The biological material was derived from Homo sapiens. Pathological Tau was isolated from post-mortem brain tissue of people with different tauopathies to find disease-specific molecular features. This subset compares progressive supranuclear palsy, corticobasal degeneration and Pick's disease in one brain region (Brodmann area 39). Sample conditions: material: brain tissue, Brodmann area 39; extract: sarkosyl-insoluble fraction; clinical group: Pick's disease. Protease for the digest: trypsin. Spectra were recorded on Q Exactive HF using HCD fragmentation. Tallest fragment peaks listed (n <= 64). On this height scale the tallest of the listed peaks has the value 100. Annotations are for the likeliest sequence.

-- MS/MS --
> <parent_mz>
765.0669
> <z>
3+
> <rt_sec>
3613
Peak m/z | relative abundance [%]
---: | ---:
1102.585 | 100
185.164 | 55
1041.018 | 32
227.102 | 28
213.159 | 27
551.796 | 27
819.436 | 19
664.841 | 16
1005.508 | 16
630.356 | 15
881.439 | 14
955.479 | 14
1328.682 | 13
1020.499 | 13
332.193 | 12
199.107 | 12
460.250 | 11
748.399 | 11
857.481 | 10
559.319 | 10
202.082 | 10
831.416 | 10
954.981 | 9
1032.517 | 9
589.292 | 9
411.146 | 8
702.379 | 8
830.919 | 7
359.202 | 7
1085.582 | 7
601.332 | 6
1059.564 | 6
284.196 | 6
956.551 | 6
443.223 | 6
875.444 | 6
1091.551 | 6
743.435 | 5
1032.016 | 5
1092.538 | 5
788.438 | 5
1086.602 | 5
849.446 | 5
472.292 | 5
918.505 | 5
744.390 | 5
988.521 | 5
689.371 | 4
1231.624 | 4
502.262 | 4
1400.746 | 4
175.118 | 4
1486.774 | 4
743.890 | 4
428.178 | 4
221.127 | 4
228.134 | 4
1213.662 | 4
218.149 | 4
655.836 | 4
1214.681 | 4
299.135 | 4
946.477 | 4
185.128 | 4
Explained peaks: {"a2": 185.164, "b2": 213.159, "y2": 218.149, "b3": 284.196, "y3": 332.193, "y4-NH3": 443.223, "y4": 460.250, "y5": 559.319, "y6": 630.356, "y7": 743.435, "y14++": 743.890, "y14++ M+1": 744.390, "y15++": 830.919, "y15++ M+1": 831.416, "y8": 857.481, "y16++": 881.439, "y17++": 954.981, "y17++ M+1": 955.479, "y9": 956.551, "y18++": 1005.508, "y19-H2O++": 1032.016, "y19-H2O++ M+1": 1032.517, "y19++": 1041.018, "y10": 1085.582, "y14": 1486.774}
What it could be: {"VIATFTC[Propionamide]SGEKEVNLAVQNAK": 0.99}
Modifications: propionamide on C7; Calculated monoisotopic mass: 2292.1784 Da; Precursor error: +0.2 ppm; Matched intensity: 43%; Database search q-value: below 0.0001; Protein: 4-trimethylaminobutyraldehyde dehydrogenase (ALDH9A1, P49189); Residues: 39-59; Organism: Homo sapiens; Neutral mass: 2292.179 Da; Order not shown by the fragments: V1-I2, S8-K11, A20-K21